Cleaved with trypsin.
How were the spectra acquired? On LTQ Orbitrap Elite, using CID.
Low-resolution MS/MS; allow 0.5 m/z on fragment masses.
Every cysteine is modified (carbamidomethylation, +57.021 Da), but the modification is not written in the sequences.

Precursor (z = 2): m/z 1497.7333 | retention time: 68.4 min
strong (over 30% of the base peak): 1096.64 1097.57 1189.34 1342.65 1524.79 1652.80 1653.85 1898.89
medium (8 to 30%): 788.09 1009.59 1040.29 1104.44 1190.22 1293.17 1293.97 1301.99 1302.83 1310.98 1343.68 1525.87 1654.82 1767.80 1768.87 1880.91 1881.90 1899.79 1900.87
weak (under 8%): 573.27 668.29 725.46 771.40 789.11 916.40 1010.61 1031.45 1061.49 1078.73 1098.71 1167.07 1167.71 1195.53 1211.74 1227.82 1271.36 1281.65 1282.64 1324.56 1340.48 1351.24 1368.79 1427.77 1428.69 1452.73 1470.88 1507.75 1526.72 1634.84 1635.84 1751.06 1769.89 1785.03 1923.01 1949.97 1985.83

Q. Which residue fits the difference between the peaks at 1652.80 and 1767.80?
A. The gap equals 115.00 and corresponds to aspartate (D), which has a residue mass of 115.03.

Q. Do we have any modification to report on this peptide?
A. No, nothing to report.

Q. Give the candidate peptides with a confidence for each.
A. GMADQDGLKPTIDKPSEDSPPLEMLGPR (99%)

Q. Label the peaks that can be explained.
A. {"573.27": "y5", "771.40": "b8-NH3", "916.40": "b9", "1009.59": "y9", "1010.61": "y9+i", "1040.29": "y19^2", "1096.64": "y10", "1097.57": "y10+i", "1104.44": "y20^2", "1189.34": "y22^2", "1310.98": "y24^2", "1324.56": "b13-H2O", "1342.65": "b13", "1343.68": "b13+i", "1427.77": "y13", "1452.73": "b14-H2O", "1470.88": "b14", "1507.75": "y14-NH3", "1524.79": "y14", "1525.87": "y14+i", "1634.84": "y15-H2O", "1635.84": "y15-NH3", "1652.80": "y15", "1653.85": "y15+i", "1654.82": "b16", "1767.80": "y16", "1768.87": "y16+i", "1880.91": "y17", "1898.89": "b18", "1899.79": "b18+i", "1985.83": "b19"}

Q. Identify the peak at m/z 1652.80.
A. The ion y15 accounts for m/z 1652.80: the last 15 residues (KPSEDSPPLEMLGPR), charge 1+.

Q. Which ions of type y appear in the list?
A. y5, y9, y10, y13, y14, y15, y16, y17, y19, y20, y22 and y24.